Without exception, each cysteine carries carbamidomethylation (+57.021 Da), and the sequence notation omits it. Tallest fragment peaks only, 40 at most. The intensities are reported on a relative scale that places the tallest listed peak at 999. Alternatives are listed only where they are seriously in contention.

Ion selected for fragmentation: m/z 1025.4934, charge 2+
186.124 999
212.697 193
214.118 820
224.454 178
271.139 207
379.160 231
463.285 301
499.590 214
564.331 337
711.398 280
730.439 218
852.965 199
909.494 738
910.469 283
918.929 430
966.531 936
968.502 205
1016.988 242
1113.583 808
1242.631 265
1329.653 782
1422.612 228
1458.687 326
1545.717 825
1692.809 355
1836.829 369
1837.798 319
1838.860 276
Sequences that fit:
#1 NVGSFSESEFGPTFTSTKK	secure, 99%
Mass error: +1.5 ppm
Explained intensity: 80%
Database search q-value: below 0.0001
Neutral mass: 2048.972 Da
Order not fixed by the main ion series: N1-V2, P12-T13, S16-K19
Annotated peaks:
- 463.285: y(4)+
- 564.331: y(5)+
- 711.398: y(6)+
- 909.494: y(8)+
- 966.531: y(9)+
- 1113.583: y(10)+
- 1242.631: y(11)+
- 1329.653: y(12)+
- 1458.687: y(13)+
- 1545.717: y(14)+
- 1692.809: y(15)+
- 1836.829: y(17)+
- 918.929: y(17)++
- 214.118: b(2)+
- 271.139: b(3)+
- 186.124: a(2)+
- 1016.988: p-NH3++
- 379.160: internal-GSFS

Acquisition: This one is from Bacillus atrophaeus ATCC 9372. Conditions of this sample: strain: ATCC 9372; material: spores; extract: SDS-PAGE single band, trypsin digest. Proteolytic enzyme: trypsin. Data acquired on Q Exactive HF.